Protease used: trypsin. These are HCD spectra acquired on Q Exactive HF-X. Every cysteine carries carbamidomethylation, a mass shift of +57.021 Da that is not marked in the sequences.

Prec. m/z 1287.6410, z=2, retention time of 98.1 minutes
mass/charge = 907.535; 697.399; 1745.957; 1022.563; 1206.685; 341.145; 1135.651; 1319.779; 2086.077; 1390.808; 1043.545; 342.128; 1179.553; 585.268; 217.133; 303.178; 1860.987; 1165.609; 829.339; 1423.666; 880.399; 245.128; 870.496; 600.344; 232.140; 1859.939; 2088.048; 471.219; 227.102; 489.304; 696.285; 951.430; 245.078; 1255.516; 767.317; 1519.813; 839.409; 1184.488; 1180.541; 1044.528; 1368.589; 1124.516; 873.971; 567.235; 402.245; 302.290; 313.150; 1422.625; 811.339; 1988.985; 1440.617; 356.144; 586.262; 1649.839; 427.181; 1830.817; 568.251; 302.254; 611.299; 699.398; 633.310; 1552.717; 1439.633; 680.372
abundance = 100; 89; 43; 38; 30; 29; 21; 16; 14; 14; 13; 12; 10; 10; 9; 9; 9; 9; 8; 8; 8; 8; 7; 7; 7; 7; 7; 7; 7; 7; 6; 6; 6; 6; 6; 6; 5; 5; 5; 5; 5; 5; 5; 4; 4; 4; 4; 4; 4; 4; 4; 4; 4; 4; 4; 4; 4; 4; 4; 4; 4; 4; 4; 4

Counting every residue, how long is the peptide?
24 residues in total.

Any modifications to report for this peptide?
Modifications to report: none.

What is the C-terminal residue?
Arginine (R)

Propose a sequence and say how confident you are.
DEPFPENPEEALALDPLPPTVAGR
Certainty: near certain

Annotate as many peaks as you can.
217.13 int. PF-CO, 227.10 int. EP, 232.14 y2, 245.08 b2, 245.13 int. PF, 303.18 y3, 341.15 int. PEN, 342.13 b3, 356.14 int. PEE, 402.25 y4, 427.18 int. PEEA, 568.25 b5-H2O, 585.27 int. PFPEN, 586.26 b5, 600.34 y6, 680.37 y7-NH3, 696.29 int. PENPEE, 697.40 y7, 811.34 b7-H2O, 829.34 b7, 907.54 y9, 1022.56 y10, 1043.55 y20^2, 1135.65 y11, 1165.61 y22^2, 1184.49 b10, 1206.69 y12, 1255.52 b11, 1319.78 y13, 1368.59 b12, 1390.81 y14, 1422.63 b13-NH3, 1439.63 b13, 1552.72 b14, 1745.96 y17, 2086.08 y20

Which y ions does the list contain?
y2, y3, y4, y6, y7, y9, y10, y11, y12, y13, y14, y17, y20 and y22.